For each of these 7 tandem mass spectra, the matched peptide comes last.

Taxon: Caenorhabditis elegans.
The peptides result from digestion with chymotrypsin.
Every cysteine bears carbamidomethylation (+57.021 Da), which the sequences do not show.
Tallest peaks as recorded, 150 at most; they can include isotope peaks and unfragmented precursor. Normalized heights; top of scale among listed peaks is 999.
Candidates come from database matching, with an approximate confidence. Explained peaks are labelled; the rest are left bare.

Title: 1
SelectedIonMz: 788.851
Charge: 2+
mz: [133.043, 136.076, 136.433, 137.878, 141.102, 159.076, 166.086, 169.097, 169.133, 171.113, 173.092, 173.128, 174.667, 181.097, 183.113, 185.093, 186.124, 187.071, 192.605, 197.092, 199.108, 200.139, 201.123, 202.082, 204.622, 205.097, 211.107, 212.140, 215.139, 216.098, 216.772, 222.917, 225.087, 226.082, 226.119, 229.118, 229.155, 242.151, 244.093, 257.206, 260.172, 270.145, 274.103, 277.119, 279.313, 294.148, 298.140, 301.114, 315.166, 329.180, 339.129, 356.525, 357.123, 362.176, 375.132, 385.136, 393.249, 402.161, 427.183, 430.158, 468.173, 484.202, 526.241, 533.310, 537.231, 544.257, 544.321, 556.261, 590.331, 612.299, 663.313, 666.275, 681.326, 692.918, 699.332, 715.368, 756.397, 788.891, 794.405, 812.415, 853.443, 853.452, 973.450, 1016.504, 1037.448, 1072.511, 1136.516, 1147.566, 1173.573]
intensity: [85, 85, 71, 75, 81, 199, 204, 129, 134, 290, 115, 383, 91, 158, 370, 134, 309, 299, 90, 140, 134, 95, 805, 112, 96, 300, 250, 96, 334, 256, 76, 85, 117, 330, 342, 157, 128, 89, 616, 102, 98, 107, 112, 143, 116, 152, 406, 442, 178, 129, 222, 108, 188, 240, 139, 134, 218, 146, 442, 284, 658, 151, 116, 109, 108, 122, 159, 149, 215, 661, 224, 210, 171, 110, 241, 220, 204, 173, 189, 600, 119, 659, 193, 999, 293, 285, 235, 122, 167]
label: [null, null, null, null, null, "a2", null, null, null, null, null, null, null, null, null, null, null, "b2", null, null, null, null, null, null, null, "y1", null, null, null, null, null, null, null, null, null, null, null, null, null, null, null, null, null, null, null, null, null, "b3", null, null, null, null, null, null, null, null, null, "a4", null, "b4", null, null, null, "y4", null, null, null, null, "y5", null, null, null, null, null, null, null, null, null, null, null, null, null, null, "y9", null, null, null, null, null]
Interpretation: GENEMPAEEGKSLW (confidence 99%)
Protein: Calcium-transporting ATPase (sca-1, G5EEK8); Species: Caenorhabditis elegans; Neutral mass: 1575.687 Da; Residues the ladder does not order: G1-E2, P6-E9, K11-L13

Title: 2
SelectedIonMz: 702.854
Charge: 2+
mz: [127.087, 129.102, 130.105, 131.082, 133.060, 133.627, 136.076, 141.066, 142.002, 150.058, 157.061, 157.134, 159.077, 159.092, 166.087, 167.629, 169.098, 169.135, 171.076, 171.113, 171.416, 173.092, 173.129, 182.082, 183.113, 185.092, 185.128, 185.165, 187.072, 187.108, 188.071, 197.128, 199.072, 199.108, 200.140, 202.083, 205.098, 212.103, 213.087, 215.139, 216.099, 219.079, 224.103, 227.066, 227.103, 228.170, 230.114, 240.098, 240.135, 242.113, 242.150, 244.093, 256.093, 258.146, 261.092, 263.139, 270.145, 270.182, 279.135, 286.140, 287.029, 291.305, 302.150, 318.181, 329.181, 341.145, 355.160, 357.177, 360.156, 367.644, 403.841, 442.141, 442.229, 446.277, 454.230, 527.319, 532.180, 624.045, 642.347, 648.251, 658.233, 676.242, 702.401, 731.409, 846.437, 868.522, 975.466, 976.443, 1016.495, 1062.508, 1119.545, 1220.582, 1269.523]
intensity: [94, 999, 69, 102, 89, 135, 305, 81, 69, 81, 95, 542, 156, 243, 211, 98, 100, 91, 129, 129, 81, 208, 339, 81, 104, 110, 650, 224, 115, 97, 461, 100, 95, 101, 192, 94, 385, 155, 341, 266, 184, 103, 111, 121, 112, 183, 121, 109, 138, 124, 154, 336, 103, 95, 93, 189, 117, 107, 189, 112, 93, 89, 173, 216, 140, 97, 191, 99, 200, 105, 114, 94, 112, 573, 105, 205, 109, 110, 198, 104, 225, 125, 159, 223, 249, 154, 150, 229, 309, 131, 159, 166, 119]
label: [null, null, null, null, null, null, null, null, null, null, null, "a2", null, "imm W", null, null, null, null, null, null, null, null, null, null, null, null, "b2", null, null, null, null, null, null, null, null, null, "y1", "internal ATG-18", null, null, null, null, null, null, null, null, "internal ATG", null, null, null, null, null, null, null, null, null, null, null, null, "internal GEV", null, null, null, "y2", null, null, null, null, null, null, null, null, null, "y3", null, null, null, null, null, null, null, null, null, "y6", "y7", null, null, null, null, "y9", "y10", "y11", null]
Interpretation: LATGSEDGEVKLW (confidence 99%)
Protein: Pre-mRNA-processing factor 19 (prp-19, Q10051); Species: Caenorhabditis elegans; Neutral mass: 1403.693 Da; Residues the ladder does not order: L1-A2, S5-E6, G8-V10

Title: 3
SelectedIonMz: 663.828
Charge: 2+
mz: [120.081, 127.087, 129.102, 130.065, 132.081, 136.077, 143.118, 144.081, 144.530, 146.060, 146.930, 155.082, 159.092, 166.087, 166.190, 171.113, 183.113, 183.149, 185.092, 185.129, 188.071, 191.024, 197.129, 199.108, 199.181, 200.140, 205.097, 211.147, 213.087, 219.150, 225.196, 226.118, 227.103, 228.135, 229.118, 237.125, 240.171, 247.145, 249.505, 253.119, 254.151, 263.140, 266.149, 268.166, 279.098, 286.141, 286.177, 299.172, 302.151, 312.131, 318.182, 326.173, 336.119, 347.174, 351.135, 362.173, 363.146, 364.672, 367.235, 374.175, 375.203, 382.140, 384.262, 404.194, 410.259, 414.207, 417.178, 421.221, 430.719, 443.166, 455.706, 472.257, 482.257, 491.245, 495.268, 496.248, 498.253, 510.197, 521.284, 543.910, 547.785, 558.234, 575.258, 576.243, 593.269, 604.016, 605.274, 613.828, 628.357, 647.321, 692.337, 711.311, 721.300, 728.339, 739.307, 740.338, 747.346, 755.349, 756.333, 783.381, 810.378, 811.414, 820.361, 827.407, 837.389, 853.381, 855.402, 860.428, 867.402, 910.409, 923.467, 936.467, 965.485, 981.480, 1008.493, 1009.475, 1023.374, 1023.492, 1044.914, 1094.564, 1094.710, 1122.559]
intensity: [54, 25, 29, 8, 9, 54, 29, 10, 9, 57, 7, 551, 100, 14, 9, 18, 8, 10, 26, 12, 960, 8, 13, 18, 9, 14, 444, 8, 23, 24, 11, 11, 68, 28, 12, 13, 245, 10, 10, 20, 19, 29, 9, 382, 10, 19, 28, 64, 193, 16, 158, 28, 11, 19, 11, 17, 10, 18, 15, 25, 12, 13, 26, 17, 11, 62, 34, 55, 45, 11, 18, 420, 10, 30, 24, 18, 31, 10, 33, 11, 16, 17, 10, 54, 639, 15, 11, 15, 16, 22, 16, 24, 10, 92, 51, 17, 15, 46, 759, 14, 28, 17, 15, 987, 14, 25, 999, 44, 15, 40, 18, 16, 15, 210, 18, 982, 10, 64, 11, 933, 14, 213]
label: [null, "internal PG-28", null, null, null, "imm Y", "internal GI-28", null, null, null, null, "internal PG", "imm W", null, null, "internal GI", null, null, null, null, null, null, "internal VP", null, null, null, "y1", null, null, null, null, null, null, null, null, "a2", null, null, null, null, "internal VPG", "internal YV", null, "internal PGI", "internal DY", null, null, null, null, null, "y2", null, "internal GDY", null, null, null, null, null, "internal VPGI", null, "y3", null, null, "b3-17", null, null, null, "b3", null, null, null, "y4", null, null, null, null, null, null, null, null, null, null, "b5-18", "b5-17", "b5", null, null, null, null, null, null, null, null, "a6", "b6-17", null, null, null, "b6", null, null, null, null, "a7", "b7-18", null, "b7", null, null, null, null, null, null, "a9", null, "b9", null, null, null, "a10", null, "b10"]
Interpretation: YTRGDYVPGIW (confidence 99%)
Protein: Probable pyruvate dehydrogenase E1 component subunit alpha, mitochondrial (pdha-1, P52899); Species: Caenorhabditis elegans; Neutral mass: 1325.641 Da; Residues the ladder does not order: Y1-R3, G4-D5

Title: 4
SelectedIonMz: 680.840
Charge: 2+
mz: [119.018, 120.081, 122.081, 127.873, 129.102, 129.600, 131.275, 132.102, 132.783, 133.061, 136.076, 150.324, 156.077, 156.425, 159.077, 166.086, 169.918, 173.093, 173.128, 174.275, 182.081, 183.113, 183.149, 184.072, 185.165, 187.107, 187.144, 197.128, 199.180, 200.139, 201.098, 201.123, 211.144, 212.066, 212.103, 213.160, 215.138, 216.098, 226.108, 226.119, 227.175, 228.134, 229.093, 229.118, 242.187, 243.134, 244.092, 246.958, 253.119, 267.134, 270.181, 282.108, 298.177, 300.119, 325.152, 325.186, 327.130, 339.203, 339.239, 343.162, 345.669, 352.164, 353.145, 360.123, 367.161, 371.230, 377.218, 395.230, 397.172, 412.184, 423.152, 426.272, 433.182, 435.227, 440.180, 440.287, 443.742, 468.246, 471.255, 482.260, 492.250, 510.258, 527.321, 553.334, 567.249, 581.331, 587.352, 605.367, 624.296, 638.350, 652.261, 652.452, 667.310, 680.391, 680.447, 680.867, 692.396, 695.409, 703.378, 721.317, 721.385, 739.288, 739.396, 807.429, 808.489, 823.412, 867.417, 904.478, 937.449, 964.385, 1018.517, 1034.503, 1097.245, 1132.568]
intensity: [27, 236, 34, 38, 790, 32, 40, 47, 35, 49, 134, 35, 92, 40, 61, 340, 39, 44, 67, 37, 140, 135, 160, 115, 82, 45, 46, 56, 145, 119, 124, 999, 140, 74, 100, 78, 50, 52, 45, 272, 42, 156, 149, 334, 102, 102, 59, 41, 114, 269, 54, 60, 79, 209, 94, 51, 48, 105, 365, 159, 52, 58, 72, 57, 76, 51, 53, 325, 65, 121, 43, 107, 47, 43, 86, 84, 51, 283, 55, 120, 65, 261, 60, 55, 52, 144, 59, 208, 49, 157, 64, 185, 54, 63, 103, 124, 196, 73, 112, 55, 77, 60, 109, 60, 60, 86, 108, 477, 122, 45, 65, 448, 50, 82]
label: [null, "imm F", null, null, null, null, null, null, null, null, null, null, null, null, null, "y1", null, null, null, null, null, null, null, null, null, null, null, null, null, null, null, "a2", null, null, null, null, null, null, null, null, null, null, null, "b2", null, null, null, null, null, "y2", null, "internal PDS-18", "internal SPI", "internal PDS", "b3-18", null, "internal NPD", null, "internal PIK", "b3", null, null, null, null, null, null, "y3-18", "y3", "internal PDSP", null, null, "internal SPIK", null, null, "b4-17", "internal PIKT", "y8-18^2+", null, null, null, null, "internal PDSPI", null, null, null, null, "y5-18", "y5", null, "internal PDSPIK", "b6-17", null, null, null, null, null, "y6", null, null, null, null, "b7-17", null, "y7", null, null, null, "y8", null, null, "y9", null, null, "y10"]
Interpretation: DLNNPDSPIKTF (confidence 99%)
Protein: Nucleolar complex protein 2 homolog (pro-2, O17580); Species: Caenorhabditis elegans; Neutral mass: 1359.665 Da; Residues the ladder does not order: D1-L2, P8-I9

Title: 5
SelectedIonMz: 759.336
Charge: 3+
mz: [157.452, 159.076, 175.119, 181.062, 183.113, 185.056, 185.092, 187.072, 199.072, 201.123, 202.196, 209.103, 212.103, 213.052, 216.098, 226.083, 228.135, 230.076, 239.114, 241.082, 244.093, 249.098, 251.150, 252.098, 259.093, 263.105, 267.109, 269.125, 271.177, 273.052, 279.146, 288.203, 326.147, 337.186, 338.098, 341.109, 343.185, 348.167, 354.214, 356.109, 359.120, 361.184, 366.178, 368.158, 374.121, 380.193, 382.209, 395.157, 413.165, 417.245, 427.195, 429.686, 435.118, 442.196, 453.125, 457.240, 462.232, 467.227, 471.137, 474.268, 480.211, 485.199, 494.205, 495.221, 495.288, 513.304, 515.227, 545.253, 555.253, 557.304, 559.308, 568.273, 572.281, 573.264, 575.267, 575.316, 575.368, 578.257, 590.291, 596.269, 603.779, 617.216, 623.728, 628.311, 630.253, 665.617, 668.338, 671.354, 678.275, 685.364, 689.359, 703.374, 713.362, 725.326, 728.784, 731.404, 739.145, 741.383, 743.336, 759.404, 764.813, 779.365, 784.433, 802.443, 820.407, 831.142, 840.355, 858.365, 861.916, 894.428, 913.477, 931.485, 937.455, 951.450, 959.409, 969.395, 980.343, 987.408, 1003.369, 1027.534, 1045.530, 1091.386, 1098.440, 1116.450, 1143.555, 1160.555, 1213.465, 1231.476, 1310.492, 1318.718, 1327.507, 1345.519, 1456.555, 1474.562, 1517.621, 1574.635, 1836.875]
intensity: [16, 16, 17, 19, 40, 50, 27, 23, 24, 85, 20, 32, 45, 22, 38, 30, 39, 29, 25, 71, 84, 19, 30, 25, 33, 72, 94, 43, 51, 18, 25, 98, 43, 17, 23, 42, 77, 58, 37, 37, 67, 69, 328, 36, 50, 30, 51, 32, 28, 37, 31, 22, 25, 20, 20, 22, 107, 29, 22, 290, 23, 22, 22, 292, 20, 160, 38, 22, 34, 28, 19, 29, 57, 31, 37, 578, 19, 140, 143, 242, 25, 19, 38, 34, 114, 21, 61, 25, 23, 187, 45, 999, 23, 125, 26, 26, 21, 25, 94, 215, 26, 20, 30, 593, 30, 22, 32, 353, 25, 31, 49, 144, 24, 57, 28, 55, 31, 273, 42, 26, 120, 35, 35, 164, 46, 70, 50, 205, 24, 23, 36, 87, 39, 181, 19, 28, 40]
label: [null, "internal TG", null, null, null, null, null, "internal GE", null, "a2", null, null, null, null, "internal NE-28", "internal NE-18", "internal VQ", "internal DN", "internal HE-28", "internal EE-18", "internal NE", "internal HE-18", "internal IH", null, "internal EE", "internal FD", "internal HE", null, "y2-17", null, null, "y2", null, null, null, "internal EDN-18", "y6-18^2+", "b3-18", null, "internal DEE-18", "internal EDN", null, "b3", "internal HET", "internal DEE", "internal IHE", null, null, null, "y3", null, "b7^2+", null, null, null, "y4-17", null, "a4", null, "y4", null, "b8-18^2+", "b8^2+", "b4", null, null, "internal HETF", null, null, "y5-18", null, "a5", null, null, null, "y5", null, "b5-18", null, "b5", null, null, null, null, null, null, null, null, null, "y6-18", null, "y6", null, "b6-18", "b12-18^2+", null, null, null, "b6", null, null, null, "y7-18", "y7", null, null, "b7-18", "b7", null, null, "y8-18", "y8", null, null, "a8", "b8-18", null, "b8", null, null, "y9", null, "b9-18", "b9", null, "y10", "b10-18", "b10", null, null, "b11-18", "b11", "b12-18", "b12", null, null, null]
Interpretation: DIHETFDEEDNEVQTGERL (confidence 99%)
Protein: Peptidase M3A/M3B catalytic domain-containing protein (eelo-2, O62512); Species: Caenorhabditis elegans; Neutral mass: 2274.986 Da; Residues the ladder does not order: D1-H3, R18-L19

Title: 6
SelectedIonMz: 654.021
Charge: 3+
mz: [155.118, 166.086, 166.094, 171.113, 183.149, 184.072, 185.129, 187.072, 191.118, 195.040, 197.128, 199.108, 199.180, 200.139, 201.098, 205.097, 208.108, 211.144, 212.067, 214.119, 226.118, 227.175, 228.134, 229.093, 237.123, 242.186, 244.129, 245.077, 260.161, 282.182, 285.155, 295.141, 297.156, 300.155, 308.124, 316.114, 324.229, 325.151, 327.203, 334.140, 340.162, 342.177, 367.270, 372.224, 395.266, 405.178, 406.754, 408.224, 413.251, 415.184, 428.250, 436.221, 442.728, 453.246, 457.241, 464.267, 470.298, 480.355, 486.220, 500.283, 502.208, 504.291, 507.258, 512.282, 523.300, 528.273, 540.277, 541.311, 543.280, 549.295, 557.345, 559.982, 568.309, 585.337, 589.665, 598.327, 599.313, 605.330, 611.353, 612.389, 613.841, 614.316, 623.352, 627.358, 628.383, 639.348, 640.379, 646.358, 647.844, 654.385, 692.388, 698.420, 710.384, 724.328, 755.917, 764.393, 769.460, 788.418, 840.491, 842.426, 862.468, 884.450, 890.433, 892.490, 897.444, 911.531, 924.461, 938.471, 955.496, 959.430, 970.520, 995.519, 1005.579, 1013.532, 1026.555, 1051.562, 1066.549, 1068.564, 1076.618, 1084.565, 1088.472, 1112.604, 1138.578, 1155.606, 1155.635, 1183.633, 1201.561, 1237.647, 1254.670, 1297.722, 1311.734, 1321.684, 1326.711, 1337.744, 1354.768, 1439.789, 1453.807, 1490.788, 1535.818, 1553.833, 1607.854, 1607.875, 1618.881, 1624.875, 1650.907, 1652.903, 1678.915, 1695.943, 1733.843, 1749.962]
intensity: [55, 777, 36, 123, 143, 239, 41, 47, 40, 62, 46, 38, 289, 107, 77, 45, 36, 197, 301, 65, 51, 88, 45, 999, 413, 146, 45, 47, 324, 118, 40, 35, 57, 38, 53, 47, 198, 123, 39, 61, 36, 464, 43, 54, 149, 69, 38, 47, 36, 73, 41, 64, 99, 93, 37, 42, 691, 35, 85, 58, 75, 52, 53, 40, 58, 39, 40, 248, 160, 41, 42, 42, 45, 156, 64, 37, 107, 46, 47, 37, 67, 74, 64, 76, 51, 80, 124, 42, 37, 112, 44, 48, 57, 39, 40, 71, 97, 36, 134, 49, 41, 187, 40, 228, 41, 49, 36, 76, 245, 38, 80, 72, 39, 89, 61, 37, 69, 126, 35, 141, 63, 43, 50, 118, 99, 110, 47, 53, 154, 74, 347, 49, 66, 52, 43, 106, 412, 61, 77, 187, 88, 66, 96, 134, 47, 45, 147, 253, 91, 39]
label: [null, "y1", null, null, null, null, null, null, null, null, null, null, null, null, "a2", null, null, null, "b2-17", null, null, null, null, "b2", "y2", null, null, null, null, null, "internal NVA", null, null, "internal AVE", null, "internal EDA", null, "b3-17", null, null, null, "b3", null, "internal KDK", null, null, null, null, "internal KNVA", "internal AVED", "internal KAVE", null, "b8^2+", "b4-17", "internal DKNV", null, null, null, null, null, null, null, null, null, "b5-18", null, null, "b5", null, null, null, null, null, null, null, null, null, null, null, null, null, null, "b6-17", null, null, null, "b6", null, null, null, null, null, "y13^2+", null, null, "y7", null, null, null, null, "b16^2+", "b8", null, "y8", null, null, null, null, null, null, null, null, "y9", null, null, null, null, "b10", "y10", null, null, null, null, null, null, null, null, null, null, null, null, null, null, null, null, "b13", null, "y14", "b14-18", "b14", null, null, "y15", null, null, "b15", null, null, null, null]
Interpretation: NNLKAVEDAIKDKNVAAF (confidence 99%)
Protein: Probable ornithine aminotransferase, mitochondrial (oatr-1, Q18040); Species: Caenorhabditis elegans; Neutral mass: 1959.041 Da; Residues the ladder does not order: E7-D8, D12-K13

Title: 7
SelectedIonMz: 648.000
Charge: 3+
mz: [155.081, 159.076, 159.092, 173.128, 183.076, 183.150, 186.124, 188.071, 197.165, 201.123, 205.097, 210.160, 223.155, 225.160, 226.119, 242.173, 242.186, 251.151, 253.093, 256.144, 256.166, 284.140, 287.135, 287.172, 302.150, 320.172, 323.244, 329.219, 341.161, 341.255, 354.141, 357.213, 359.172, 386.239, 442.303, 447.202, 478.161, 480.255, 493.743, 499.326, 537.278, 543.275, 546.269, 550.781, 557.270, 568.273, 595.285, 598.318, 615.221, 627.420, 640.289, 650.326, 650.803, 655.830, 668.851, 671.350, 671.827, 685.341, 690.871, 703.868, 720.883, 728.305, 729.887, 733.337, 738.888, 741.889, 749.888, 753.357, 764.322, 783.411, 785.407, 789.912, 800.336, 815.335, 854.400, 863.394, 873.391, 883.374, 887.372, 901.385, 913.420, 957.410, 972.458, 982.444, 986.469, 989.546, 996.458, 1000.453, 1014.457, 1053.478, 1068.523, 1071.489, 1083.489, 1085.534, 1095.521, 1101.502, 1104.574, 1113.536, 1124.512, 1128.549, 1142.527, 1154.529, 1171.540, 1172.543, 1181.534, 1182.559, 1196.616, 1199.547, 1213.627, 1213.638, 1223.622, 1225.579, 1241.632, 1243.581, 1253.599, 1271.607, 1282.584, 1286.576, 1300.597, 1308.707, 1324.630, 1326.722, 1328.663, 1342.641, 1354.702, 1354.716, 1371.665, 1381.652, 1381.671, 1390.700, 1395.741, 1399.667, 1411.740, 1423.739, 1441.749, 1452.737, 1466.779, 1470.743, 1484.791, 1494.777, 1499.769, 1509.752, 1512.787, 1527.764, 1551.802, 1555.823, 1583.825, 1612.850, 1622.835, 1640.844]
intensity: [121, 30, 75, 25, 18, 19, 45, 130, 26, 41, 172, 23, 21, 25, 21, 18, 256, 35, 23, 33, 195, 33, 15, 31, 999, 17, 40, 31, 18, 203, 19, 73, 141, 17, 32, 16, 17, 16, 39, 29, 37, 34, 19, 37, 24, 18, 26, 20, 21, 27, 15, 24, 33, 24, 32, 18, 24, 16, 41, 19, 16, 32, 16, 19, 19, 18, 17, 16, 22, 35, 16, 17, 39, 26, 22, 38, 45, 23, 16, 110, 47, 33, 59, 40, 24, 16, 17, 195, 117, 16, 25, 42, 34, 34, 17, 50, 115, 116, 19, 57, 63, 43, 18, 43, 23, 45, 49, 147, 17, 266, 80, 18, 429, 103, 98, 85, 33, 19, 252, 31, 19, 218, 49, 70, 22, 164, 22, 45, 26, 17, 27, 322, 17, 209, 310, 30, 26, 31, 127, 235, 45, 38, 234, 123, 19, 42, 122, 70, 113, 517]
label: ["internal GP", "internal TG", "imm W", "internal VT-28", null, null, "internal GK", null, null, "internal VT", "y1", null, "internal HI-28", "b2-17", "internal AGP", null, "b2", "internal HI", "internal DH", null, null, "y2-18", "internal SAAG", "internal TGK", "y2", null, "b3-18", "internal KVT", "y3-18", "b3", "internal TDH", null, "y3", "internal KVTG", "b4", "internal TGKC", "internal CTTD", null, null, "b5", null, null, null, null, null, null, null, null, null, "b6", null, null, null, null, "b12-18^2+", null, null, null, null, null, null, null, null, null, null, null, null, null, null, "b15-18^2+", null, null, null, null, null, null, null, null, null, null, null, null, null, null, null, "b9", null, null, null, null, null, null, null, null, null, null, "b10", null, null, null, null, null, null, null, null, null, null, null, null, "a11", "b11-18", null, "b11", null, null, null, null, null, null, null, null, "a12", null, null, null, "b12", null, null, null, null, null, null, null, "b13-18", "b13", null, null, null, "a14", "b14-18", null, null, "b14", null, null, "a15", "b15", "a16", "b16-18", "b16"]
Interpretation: IKVTGKCTTDHISAAGPW (confidence 99%)
Protein: Probable aconitate hydratase, mitochondrial (aco-2, P34455); Species: Caenorhabditis elegans; Neutral mass: 1940.978 Da; Residues the ladder does not order: I1-K2, C7-T9